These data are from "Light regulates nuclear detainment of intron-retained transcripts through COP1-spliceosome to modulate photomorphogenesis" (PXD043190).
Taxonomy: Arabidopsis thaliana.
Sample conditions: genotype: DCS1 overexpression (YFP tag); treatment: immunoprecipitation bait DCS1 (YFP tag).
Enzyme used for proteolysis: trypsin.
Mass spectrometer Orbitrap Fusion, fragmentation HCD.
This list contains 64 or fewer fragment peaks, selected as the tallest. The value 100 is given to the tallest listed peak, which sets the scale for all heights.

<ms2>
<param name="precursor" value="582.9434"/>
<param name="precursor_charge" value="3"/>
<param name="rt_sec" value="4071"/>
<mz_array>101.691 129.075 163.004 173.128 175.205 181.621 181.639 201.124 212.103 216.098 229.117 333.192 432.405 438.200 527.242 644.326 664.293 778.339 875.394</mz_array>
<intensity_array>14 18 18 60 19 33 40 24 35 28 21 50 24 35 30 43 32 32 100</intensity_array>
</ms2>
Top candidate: TVQSEVIDPNSEDWK (confidence 90%)
PTMs: none
Calculated mass: 1745.8108 Da
Error: -1.4 ppm
Backbone bonds with an ion: 6 of 14
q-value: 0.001
Order not shown by the fragments: T1-V2, Q3-V6, I7-D8, S11-D13, W14-K15
Ion assignments:
333.192	y2
664.293	y5
778.339	y6
875.394	y7
438.200	y7²⁺
201.124	b2
644.326	b6
216.098	y3-NH3²⁺
173.128	a2
212.103	internal PN
229.117	internal EV